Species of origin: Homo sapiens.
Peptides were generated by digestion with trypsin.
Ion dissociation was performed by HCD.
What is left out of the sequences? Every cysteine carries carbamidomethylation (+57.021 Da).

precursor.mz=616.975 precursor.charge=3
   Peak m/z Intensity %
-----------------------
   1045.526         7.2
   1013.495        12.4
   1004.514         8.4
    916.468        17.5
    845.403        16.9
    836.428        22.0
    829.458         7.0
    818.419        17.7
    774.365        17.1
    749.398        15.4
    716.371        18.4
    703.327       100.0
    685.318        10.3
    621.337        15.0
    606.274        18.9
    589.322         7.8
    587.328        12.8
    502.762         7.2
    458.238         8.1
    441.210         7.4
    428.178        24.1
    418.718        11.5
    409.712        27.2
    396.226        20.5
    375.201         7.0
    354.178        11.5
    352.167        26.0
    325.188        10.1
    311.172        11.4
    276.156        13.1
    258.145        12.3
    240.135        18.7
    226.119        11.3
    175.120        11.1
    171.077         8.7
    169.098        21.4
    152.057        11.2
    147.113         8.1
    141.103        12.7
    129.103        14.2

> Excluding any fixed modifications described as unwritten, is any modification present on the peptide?
No modifications to list.

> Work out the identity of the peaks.
147.113 [y1 +K], 276.156 [y2 +E], 606.274 [y6], 703.327 [y7 +P], 352.167 [y7++], 774.365 [y8 +A], 845.403 [y9 +A], 1013.495 [y11 +PA], 169.098 [b2 +AP], 396.226 [b4 +VQ], 621.337 [b6 +PQ], 749.398 [b7 +Q], 836.428 [b8 +S], 1004.514 [b10 +PA], 129.103 [y1-H2O], 258.145 [y2-H2O], 685.318 [y7-H2O], 818.419 [b8-H2O], 141.103 [a2], 226.119 [internal QP], 240.135 [internal PAA], 311.172 [internal PAAA], 325.188 [internal PVQ], 354.178 [internal QPQ], 428.178 [internal PGGTD], 441.210 [internal PQQS]

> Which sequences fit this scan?
#1 APVQPQQSPAAAPGGTDEK	0.95

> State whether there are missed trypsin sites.
No.